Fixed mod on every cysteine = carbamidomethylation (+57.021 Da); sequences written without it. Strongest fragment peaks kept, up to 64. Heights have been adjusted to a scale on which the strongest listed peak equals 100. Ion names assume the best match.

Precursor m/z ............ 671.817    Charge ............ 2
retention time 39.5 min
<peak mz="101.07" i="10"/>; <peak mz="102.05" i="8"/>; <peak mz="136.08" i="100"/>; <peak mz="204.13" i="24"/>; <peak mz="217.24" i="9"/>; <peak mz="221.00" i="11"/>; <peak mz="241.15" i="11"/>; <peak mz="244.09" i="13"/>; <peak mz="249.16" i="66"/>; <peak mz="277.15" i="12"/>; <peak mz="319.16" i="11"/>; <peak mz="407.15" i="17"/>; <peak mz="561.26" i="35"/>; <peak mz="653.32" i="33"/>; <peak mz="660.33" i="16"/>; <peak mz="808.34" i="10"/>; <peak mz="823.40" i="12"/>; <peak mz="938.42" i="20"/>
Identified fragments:
  204.13 y2
  319.16 y3
  561.26 y5
  660.33 y6
  823.40 y7
  938.42 y8
  249.16 a2
  101.07 Imm-Q
  136.08 Imm-Y
Candidate peptides:
1) LYQDYVNQDGK [secure, 99%]
Monoisotopic mass: 1341.6201 Da | Intensity explained: 70% | Protein match: D-alanyl-D-alanine carboxypeptidase-like core domain-containing protein (SP_0629, A0A0H2UP74) | Location: 128-138

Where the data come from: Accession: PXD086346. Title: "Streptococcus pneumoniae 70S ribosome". The sample material stems from Streptococcus pneumoniae TIGR4. Recorded for this sample: strain: TIGR4; material: purified 70S ribosome; genotype: wild type; extract: in-gel trypsin digest, three gel slices. Proteolysis: trypsin. Acquisition was done on Q Exactive HF.